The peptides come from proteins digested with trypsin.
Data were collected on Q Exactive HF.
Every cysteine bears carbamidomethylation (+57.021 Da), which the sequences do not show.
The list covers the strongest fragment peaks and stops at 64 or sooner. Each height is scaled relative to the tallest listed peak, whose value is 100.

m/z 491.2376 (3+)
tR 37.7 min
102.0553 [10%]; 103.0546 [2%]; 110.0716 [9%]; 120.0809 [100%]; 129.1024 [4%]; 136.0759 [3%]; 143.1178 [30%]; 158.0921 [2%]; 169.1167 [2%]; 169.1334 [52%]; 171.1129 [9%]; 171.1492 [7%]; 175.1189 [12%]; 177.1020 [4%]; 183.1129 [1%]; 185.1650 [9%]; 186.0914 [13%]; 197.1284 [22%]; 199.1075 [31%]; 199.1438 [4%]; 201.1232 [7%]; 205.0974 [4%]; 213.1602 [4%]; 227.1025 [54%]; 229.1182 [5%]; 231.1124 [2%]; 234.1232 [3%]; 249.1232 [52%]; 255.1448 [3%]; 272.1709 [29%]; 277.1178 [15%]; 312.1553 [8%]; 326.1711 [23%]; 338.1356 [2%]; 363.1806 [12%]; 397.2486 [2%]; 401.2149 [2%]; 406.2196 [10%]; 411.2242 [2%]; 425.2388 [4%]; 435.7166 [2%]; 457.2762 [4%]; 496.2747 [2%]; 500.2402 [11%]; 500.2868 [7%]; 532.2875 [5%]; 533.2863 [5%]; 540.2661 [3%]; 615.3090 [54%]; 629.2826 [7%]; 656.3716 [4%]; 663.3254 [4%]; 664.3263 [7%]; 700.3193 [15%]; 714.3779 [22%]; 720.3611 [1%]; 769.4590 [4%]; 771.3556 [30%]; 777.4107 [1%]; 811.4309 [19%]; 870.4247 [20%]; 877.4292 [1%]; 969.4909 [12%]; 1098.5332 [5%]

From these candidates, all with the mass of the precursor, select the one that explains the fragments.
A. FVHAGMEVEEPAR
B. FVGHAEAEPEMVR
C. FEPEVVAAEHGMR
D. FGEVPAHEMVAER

Candidate C, FEPEVVAAEHGMR. Matched b and y ions: 1 for A, 1 for B, 11 for C and 2 for D.

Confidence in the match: firm
Assignments: imm. E 102.0553, imm. H 110.0716, imm. F 120.0809, y1-NH3 158.0921, y1 175.1189, a2 249.1232, b2 277.1178, int(PEV) 326.1711, y3 363.1806, int(PEVV) 425.2388, y8++ 435.7166, int(PEVVA) 496.2747, y4 500.2402, y5 629.2826, y6 700.3193, y7 771.3556, y8 870.4247, y9 969.4909, y10 1098.5332
Probable co-eluting peptide: GIPVDVEPR, charge 2, m/z 491.27; its peaks: b2 171.1129, y2 272.1709, y3 401.2149, y5 615.3090, y6 714.3779, y7 811.4309